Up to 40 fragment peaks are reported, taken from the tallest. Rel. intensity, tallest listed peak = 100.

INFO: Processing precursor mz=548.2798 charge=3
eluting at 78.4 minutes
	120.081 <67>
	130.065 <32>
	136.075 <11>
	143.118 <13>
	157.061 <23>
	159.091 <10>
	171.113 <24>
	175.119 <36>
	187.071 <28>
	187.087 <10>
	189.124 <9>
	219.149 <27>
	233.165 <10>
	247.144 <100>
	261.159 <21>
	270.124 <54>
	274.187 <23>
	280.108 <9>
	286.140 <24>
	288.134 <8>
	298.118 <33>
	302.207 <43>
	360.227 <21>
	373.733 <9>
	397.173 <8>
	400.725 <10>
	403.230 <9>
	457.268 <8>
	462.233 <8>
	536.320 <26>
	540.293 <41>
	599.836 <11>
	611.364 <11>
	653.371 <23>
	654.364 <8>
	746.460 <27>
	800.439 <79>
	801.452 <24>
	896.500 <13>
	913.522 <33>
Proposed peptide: EWEGEVIFLHEVR (confidence 0.99)
PTMs: none
Formula: C76H111N19O22
Bonds covered: 8 of 12
From protein: DNA mismatch repair protein MutS (mutS, A1B095)
Protein positions: 763-775
Stretches of unproven order: E1-E3, G4-V6
Peaks accounted for: y6 = 800.439 | Imm-F = 120.081 | y4 = 540.293 | y1 = 175.119 | y7 = 913.522 | b2-18 = 298.118 | internal EG = 187.071 | internal GEV = 286.140 | y5 = 653.371 | y2 = 274.187 | internal VIF = 360.227 | internal IF = 261.159 | y7-17 = 896.500 | y10^2 = 599.836 | internal IF-28 = 233.165 | y6^2 = 400.725 | Imm-W = 159.091 | y3 = 403.230 | a2 = 288.134 | y7^2 = 457.268

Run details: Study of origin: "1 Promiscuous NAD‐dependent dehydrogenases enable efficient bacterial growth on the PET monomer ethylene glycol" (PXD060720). The sample analysed here came from Paracoccus denitrificans SD1. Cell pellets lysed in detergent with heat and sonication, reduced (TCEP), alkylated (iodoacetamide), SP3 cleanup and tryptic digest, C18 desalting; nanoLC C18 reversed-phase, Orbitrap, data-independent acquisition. Experimental condition: material: cells. The peptides come from proteins digested with trypsin. The peptide ions were fragmented by HCD; the mass spectrometer was Orbitrap Exploris 480.